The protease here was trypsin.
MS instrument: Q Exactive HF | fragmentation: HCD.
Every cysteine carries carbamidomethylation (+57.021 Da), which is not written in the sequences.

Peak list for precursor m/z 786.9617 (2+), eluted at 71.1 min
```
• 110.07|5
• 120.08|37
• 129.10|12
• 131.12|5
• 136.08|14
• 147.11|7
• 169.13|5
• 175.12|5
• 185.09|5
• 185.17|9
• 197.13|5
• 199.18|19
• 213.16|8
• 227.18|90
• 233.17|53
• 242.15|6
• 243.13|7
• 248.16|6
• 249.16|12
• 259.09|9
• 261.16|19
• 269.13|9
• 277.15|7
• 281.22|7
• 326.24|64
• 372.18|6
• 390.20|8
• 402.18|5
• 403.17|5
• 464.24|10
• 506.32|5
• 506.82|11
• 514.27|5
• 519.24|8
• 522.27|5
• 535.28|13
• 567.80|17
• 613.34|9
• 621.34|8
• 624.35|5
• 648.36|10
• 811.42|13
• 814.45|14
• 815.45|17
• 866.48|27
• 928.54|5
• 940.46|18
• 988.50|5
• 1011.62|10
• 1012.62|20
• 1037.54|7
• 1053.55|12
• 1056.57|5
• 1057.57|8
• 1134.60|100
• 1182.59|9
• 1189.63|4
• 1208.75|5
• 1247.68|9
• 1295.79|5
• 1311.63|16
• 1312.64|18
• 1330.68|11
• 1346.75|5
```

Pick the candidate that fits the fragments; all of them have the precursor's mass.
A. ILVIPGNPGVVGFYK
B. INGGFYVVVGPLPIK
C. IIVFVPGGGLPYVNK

Which one? A, ILVIPGNPGVVGFYK.

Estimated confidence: 99%
Peak annotations: 1134.60 y11, 227.18 b2, 326.24 b3, 120.08 imm(F), 866.48 y8, 199.18 a2, 567.80 y11++, 136.08 imm(Y), 129.10 y1-H2O, 269.13 internal-PGN, 613.34 y5, 185.17 internal-LV-CO, 1247.68 y12, 213.16 internal-LV, 147.11 y1, 1037.54 y10, 514.27 y4, 522.27 internal-PGNPGV, 1346.75 y13, 624.35 y12++